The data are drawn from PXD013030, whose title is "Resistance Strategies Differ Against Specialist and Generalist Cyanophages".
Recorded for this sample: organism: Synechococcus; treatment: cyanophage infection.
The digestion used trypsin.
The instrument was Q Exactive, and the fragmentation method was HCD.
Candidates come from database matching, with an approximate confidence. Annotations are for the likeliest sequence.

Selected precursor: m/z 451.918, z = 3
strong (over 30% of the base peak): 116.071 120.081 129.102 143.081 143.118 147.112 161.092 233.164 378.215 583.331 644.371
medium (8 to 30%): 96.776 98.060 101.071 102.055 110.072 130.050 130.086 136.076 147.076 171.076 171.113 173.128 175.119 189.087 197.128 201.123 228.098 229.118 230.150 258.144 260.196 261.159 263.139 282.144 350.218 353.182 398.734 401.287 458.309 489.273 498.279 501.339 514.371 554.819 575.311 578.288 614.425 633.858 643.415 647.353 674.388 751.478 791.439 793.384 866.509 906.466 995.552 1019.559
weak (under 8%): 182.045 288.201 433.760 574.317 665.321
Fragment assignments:
ion	m/z
y1 +K	147.112
y2 +I	260.196
y4 +QI	501.339
y5 +L	614.425
y6 +H	751.478
y7 +D	866.509
y7++	433.760
y8 +E	995.552
y8++	498.279
y9++ +L	554.819
y10++ +G	583.331
y11++ +T	633.858
b2 +ST	189.087
y1-H2O	129.102
y1-NH3	130.086
y8-H2O++	489.273
b2-H2O	171.076
b3-H2O	228.098
a2	161.092
immonium Q	101.071
immonium E	102.055
immonium H	110.072
Match: STGLEDHLQIIK
Confidence: 99%
Modified residues: none; Chemical formula: C59H100N16O20; Share of listed intensity explained: 31%; Bond coverage: 10 of 11; Specificity: one end was not made by the enzyme